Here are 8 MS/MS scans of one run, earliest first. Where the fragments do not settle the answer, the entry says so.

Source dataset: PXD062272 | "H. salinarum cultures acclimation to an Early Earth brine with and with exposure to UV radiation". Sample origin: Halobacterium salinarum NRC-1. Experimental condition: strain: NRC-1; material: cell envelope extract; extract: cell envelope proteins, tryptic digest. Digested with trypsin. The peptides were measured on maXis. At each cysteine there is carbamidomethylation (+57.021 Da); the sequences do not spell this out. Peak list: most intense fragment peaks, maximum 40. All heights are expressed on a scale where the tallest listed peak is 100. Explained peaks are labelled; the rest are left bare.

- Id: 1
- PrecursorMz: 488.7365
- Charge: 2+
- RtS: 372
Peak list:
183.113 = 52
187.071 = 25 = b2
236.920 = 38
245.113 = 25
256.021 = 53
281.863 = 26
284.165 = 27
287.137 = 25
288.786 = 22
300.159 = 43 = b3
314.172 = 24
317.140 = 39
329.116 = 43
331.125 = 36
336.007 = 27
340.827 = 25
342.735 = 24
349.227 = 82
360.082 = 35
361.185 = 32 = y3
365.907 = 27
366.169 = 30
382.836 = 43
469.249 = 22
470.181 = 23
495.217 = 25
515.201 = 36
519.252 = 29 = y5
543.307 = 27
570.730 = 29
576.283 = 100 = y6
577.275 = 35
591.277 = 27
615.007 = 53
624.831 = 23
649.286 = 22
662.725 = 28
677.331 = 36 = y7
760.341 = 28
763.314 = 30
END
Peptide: ADLTGSADAR [almost certain]
Modified residues: none; Neutral mass: 975.458 Da

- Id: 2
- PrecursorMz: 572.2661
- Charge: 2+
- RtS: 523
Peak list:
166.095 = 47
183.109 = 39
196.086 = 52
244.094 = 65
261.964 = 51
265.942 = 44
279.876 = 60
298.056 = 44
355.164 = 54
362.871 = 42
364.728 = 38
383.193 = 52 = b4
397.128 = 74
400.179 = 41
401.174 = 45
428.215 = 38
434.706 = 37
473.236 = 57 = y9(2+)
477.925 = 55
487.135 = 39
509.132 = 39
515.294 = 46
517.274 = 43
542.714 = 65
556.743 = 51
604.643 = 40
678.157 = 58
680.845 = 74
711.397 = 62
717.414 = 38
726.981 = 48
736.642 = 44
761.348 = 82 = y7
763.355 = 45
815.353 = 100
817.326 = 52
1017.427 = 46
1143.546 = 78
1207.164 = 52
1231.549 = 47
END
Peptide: (pyro)-QSAIENAQGDK [about even]
Neutral mass: 1142.518 Da

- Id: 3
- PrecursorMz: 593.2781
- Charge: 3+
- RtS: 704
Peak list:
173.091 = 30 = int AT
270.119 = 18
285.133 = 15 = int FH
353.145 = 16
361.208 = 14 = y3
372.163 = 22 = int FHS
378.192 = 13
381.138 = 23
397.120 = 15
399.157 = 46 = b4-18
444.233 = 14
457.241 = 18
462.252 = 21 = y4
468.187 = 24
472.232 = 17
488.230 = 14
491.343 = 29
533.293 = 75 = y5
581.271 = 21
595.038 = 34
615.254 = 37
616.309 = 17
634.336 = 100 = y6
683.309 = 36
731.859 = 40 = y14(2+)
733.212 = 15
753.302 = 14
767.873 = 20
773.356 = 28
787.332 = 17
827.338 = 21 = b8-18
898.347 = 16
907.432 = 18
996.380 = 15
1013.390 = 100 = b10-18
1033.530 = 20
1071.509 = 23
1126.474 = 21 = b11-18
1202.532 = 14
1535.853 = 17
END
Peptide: EDATFHSGADLTATDVK [highly likely]
Modified residues: none; Neutral mass: 1776.812 Da

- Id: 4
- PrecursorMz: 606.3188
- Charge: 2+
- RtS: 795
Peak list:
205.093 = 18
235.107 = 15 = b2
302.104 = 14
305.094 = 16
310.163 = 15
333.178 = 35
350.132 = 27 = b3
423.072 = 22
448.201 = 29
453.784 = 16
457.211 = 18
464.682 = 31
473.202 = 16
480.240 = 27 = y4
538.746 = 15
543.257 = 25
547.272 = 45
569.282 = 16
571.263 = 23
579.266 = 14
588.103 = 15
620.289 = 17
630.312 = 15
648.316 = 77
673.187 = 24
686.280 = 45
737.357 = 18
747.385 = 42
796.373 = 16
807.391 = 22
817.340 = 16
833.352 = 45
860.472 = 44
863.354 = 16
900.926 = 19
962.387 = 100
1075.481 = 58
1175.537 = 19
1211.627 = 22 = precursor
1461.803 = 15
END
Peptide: YADVVLASM(ox)VK [highly likely]
Modified residues: oxidation on M9; Neutral mass: 1210.623 Da

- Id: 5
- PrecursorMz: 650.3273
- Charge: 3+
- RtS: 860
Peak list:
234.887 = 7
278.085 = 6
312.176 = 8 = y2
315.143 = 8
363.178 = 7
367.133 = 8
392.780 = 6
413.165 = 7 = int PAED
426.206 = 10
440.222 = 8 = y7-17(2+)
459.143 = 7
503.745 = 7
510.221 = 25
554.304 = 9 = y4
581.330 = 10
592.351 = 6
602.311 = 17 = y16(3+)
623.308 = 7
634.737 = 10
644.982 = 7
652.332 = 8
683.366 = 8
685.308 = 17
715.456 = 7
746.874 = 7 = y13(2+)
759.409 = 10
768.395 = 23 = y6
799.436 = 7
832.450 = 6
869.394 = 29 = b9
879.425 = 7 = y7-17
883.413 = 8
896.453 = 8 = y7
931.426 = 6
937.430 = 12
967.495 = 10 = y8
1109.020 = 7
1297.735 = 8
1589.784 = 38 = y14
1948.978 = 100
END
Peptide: GSSKPPAEDIAQDVLEHR [highly likely]
Modified residues: none; Neutral mass: 1947.960 Da

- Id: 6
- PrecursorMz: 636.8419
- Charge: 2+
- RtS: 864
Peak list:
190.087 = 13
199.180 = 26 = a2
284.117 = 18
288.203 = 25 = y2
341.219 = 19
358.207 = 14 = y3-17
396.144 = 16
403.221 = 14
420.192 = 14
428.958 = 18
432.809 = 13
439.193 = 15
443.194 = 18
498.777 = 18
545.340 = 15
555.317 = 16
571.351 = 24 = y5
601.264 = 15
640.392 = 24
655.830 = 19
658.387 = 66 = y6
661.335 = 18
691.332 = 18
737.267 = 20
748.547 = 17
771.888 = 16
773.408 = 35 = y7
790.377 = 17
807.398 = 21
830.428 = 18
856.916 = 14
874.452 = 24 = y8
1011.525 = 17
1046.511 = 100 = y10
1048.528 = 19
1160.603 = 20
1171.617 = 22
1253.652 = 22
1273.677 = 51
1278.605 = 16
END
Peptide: LLGDTDSPVSLR [almost certain]
Modified residues: none; Neutral mass: 1271.669 Da

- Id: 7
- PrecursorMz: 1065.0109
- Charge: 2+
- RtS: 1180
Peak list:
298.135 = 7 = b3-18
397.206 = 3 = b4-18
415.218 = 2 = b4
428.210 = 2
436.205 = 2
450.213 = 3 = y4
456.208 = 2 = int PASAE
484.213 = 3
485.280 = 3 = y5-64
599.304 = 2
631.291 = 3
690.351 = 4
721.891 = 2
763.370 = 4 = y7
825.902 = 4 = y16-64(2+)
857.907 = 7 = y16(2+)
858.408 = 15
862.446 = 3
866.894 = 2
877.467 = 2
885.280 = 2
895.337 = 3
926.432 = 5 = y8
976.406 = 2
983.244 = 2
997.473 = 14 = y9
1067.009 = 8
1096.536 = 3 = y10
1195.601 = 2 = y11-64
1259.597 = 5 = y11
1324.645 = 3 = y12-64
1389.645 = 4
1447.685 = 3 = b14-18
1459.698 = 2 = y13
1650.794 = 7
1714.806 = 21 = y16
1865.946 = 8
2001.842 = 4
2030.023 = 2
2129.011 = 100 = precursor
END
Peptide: LDSVPASAEYVAYVDVAGM(ox)R [highly likely]
Modified residues: oxidation on M19; Neutral mass: 2128.007 Da

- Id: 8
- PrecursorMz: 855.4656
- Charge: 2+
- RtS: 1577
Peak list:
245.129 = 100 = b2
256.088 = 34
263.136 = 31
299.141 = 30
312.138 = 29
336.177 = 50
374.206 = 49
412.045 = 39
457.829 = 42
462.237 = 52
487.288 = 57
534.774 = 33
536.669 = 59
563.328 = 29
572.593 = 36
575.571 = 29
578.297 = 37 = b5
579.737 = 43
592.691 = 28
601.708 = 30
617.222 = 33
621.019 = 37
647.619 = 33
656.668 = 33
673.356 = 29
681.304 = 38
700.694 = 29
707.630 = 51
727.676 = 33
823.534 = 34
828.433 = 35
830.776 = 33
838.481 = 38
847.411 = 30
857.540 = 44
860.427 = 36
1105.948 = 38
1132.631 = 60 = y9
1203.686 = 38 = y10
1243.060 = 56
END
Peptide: MLVYAPYLLWEIAK [about even]
Neutral mass: 1708.917 Da